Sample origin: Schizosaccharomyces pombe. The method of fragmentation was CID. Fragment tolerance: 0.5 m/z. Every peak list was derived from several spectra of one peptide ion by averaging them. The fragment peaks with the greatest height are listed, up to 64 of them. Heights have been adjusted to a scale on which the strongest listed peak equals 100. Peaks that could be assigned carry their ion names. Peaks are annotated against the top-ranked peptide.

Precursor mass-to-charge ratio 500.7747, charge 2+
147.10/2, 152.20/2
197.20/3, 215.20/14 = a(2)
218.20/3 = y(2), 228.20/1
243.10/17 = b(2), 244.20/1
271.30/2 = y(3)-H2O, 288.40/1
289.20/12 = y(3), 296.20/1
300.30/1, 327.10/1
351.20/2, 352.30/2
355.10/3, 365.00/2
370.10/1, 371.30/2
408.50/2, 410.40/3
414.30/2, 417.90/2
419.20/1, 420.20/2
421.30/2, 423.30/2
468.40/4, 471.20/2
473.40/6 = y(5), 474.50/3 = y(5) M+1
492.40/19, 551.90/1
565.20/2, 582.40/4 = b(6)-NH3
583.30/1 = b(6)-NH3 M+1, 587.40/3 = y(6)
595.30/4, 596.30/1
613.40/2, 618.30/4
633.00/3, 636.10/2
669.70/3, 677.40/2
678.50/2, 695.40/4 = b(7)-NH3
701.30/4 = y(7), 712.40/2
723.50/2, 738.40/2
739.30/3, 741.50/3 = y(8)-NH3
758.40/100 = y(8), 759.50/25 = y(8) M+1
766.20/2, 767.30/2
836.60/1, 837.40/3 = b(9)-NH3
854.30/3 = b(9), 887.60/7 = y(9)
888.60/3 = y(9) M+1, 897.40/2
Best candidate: LEGNNAIAAK (0.99)
Protein match: Small glutamine-rich tetratricopeptide repeat-containing protein 2 (sgt2, O13797)
Position in protein: 88-97
Organism: Schizosaccharomyces pombe